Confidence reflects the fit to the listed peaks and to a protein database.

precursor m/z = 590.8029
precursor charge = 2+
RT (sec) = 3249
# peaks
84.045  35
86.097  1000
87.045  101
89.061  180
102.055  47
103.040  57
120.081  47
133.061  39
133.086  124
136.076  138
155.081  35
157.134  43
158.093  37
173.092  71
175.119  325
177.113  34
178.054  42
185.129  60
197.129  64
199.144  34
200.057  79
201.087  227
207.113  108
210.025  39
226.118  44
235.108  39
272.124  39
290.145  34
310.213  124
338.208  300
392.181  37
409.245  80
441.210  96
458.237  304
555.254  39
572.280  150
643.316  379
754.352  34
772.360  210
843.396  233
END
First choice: [Gln->pyro-Glu]-QLIAEANPADR, secure
Mods: cyclisation to pyroglutamate on the N-terminus | Formula: C50H81N15O18 | Explained intensity: 79% | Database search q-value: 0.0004 | Source protein: Extracellular solute-binding protein, family protein 5, putative (MSMEG_0643, A0QQ65) | Location: 376-386 | Taxon: Mycolicibacterium smegmatis | Order not fixed by the main ion series: Q1-I3, P8-A9
Assigned peaks: 175.119: y1, 290.145: y2, 458.237: y4, 572.280: y5, 643.316: y6, 772.360: y7, 843.396: y8, 338.208: b3, 409.245: b4, 158.093: y1-NH3, 441.210: y4-NH3, 555.254: y5-NH3, 754.352: y7-H2O, 207.113: b2-H2O, 84.045: a1, 197.129: a2, 310.213: a3, 157.134: IA-CO internal, 173.092: AE-CO internal, 185.129: IA internal, 201.087: AE internal, 272.124: AEA internal, 86.097: imm L/I, 102.055: imm E

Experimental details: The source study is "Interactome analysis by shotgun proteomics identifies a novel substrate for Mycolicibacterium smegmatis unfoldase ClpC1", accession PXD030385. The material is from Mycolicibacterium smegmatis MC2 155. The sample: strain: MC2155; treatment: anti-FLAG co-immunoprecipitation. The protein sample was treated with trypsin for digestion. Data were collected on Q Exactive.